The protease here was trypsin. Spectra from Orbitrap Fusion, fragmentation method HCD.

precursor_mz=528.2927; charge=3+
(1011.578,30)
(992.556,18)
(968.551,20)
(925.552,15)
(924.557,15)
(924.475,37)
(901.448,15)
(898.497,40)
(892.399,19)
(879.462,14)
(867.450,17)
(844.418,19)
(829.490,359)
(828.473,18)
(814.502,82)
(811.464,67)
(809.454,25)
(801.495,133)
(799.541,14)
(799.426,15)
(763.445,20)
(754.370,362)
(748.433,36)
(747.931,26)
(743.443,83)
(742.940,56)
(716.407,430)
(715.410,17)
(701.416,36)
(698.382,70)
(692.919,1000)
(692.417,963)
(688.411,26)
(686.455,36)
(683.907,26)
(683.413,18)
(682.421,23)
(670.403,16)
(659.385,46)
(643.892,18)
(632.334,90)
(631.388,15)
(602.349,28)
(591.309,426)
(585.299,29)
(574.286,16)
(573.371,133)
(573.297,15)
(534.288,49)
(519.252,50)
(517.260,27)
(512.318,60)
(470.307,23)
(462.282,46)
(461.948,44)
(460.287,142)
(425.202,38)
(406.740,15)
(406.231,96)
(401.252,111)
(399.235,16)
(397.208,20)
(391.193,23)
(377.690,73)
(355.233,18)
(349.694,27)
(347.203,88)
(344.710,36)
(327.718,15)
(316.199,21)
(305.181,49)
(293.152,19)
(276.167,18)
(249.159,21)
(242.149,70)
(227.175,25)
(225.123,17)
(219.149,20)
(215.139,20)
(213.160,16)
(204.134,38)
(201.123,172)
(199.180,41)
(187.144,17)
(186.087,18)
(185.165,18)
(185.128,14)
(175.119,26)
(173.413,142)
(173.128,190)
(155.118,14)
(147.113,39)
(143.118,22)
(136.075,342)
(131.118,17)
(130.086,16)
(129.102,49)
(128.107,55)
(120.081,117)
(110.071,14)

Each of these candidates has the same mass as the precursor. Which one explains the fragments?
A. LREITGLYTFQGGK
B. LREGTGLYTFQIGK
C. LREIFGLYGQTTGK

The answer is LREIFGLYGQTTGK, option C. Matched ions (b and y): 4 for A, 4 for B and 16 for C.

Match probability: 99%
Assigned peaks: 147.113 y1, 204.134 y2, 305.181 y3, 406.231 y4, 534.288 y5, 591.309 y6, 754.370 y7, 377.690 y7^2+, 867.450 y8, 924.475 y9, 399.235 b3, 512.318 b4, 659.385 b5, 716.407 b6, 829.490 b7, 992.556 b8, 129.102 y1-H2O, 130.086 y1-NH3, 517.260 y5-NH3, 573.297 y6-H2O, 574.286 y6-NH3, 406.740 b7-NH3^2+, 631.388 a5, 688.411 a6, 801.495 a7, 120.081 immonium F, 136.075 immonium Y
Likely co-fragmented peptide: VTPTRTEIIILATR, 3+, precursor 528.66. Ions: 175.119 y1, 201.123 b2, 276.167 y2, 347.203 y3, 460.287 y4, 573.371 y5, 686.455 y6, 799.541 y7, 898.497 b8, 1011.578 b9